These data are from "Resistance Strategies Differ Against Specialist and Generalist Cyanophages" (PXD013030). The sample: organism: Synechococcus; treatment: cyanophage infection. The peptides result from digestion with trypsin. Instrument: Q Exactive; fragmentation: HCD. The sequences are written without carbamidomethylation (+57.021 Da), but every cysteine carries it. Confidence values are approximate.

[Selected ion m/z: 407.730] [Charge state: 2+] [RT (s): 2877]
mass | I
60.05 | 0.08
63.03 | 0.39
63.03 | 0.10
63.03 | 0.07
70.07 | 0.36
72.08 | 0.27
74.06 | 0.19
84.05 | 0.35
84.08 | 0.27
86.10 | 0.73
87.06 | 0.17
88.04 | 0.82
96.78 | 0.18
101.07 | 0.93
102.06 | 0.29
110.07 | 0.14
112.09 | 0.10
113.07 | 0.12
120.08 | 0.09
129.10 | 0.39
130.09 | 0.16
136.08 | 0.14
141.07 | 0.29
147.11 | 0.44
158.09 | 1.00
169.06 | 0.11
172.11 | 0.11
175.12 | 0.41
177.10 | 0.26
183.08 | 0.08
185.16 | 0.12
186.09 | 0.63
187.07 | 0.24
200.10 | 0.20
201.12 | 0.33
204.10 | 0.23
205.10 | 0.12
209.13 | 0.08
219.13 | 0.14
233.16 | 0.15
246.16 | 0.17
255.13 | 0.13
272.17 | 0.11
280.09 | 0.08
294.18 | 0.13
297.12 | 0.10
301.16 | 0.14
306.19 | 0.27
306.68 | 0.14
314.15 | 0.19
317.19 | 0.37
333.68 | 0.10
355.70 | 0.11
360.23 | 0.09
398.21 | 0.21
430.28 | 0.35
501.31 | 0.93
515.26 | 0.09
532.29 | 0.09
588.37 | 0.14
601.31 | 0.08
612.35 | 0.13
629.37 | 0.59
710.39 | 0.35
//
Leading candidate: NAQALAAR - high, 99%
Modified residues: none | Formula: C33H59N13O11 | Backbone bonds with an ion: 6 of 7
Peak annotations: 158.09 is a(2) | 501.31 is y(5) | 101.07 is Imm-Q | 86.10 is Imm-L/I | 186.09 is b(2) | 629.37 is y(6) | 175.12 is y(1) | 317.19 is y(3) | 84.05 is Imm-Q-17 | 430.28 is y(4) | 314.15 is b(3) | 87.06 is a(1) | 246.16 is y(2) | 612.35 is y(6)-17 | 169.06 is b(2)-17 | 112.09 is Imm-R-17 | 297.12 is b(3)-17